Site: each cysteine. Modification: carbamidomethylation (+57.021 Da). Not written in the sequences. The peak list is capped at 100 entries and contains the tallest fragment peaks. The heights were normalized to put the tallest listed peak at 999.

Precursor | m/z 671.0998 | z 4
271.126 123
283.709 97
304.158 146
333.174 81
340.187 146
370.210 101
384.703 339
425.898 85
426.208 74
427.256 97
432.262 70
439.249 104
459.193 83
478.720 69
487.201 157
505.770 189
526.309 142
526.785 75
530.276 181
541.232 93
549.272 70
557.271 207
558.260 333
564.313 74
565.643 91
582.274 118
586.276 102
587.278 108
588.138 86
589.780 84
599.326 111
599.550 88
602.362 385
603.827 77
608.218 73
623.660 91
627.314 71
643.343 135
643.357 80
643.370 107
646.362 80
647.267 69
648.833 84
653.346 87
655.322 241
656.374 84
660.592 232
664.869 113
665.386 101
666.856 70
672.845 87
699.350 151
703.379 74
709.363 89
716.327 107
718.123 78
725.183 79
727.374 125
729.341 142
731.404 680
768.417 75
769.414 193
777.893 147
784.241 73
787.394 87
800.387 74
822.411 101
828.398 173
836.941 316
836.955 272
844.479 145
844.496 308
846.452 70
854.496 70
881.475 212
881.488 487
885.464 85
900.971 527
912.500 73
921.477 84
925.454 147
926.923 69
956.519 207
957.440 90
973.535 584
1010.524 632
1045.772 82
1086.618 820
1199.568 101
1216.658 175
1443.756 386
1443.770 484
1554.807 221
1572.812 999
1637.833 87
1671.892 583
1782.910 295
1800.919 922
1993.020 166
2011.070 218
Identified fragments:
- 271.13: b5-NH3^2
- 340.19: int ELP
- 384.70: b7^2
- 432.26: y3
- 487.20: int EDLE
- 505.77: b9^2
- 541.23: b5-NH3
- 558.26: b5
- 599.33: y10-H2O^2
- 602.36: y5
- 653.35: b6-H2O
- 656.37: y11-NH3^2
- 664.87: y11^2
- 666.86: prec-NH3^4
- 731.40: y6
- 777.89: y13-H2O^2
- 844.50: y7
- 881.49: b8
- 900.97: y15^2
- 956.52: y8-NH3
- 973.54: y8
- 1010.52: b9
- 1086.62: y9
- 1443.77: y12
- 1554.81: y13-H2O
- 1572.81: y13
- 1671.89: y14
- 1782.91: y15-H2O
- 1800.92: y15
- 1993.02: y17-H2O
- 2011.07: y17
ID: NTRGELPIEVEDLEIEIEGLEKR
Confidence: fairly high
Chemical formula: C115H193N31O42 | Measured neutral mass: 2680.370 Da | Stretches of unproven order: N1-E5, L13-E14, G19-L20, E21-R23

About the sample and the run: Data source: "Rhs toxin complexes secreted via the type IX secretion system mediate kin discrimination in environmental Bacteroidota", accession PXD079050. Derived from Chryseobacterium nematophagum. For digestion, trypsin was used. Data were collected on timsTOF HT.